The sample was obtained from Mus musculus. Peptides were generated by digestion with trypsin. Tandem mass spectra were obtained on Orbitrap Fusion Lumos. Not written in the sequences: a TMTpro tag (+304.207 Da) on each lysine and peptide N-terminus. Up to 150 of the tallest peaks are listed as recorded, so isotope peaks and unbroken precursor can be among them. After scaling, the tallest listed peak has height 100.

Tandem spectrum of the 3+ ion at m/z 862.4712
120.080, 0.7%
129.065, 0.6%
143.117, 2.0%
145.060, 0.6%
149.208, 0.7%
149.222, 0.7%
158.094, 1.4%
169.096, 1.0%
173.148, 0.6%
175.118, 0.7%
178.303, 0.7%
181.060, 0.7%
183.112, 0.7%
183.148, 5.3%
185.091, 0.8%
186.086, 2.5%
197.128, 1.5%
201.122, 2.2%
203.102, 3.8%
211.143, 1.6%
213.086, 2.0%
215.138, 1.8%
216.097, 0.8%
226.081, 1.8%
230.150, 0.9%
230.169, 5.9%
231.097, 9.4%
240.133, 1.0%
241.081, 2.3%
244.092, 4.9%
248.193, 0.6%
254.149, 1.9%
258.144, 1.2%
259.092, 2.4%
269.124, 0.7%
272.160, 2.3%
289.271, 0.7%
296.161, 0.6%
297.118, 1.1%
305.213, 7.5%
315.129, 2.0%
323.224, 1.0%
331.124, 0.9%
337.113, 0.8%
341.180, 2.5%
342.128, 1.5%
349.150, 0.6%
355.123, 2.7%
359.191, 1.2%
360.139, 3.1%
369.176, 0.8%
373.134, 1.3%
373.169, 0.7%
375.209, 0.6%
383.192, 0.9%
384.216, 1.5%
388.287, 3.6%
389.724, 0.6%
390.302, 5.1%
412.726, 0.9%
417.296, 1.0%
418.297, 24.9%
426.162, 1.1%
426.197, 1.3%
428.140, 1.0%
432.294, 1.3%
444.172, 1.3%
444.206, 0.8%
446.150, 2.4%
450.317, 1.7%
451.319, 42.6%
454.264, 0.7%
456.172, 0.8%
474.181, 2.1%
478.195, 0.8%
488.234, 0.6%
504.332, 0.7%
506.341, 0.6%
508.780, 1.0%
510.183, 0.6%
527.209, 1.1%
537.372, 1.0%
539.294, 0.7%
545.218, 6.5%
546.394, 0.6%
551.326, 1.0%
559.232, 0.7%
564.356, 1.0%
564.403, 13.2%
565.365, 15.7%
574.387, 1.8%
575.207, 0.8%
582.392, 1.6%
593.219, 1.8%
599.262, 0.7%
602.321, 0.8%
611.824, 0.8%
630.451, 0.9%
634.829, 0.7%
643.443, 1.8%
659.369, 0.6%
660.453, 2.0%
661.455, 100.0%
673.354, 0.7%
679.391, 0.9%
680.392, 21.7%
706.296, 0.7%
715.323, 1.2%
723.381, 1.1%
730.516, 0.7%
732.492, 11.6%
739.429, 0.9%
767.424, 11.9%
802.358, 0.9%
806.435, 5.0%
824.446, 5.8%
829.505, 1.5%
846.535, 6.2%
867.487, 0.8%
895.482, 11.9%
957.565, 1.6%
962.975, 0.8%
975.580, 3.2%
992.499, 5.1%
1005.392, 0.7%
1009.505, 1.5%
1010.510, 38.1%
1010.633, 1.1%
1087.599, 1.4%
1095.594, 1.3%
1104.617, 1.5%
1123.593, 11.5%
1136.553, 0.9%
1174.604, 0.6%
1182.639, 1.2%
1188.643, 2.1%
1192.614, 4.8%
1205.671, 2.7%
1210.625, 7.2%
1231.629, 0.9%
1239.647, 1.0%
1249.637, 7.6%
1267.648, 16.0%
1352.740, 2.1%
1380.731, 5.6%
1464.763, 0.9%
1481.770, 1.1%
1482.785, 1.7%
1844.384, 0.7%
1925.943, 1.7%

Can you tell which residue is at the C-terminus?
K, lysine.

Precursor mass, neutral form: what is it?
With 1.00728 as the proton mass, (m/z − 1.00728) × 3 = 2584.392 Da.

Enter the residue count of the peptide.
Length: 19 residues.

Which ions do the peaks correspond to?
451.319 [y1 +K] | 564.403 [y2 +L] | 661.455 [y3 +P] | 732.492 [y4 +A] | 846.535 [y5 +N] | 975.580 [y6 +E] | 1104.617 [y7 +E] | 1205.671 [y8 +T] | 418.297 [b1 +I] | 565.365 [b2 +F] | 680.392 [b3 +N[Deamidated]] | 767.424 [b4 +S] | 824.446 [b5 +G] | 895.482 [b6 +A] | 1010.510 [b7 +D] | 1123.593 [b8 +L] | 1210.625 [b9 +S] | 1267.648 [b10 +G] | 1380.731 [b11 +I] | 1481.770 [b12 +T] | 546.394 [y2-H2O] | 643.443 [y3-H2O] | 829.505 [y5-NH3] | 957.565 [y6-H2O] | 1087.599 [y7-NH3] | 1188.643 [y8-NH3] | 679.391 [y10-H2O++] | 806.435 [b5-H2O] | 992.499 [b7-H2O] | 1192.614 [b9-H2O] | 1249.637 [b10-H2O] | 1464.763 [b12-NH3] | 390.302 [a1] | 537.372 [a2] | 739.429 [a4] | 867.487 [a6] | 1095.594 [a8] | 1239.647 [a10] | 1352.740 [a11] | 129.065 [internal-GA] | 145.060 [internal-SG] | 158.094 [internal-NA-CO] | 169.096 [internal-AP] | 183.112 [internal-LS-H2O] | 183.148 [internal-PL-CO] | 186.086 [internal-NA] | 197.128 [internal-IT-H2O] | 201.122 [internal-LS] | 203.102 [internal-TE-CO] | 211.143 [internal-PL] | 213.086 [internal-TE-H2O] | 215.138 [internal-IT] | 216.097 [internal-SGA] | 226.081 [internal-EN-H2O] | 231.097 [internal-TE] | 240.133 [internal-LSG-H2O] | 241.081 [internal-EE-H2O] | 244.092 [internal-EN] | 254.149 [internal-GIT-H2O] | 258.144 [internal-LSG] | 259.092 [internal-EE] | 272.160 [internal-GIT] | 297.118 [internal-ENA-H2O] | 315.129 [internal-ENA] | 331.124 [internal-N[Deamidated]SGA] | 342.128 [internal-TEE-H2O] | 355.123 [internal-EEN-H2O] | 359.191 [internal-SGIT] | 360.139 [internal-TEE] | 373.134 [internal-EEN] | 373.169 [internal-DLSG] | 444.172 [internal-EENA] | 474.181 [internal-TEEN] | 120.080 [imm F] | 305.213 [intact tag] | 1482.785 [b12 iso1]

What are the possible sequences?
IFN[Deamidated]SGADLSGITEENAPLK
Certainty: almost certain, 99%

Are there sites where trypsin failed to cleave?
None present.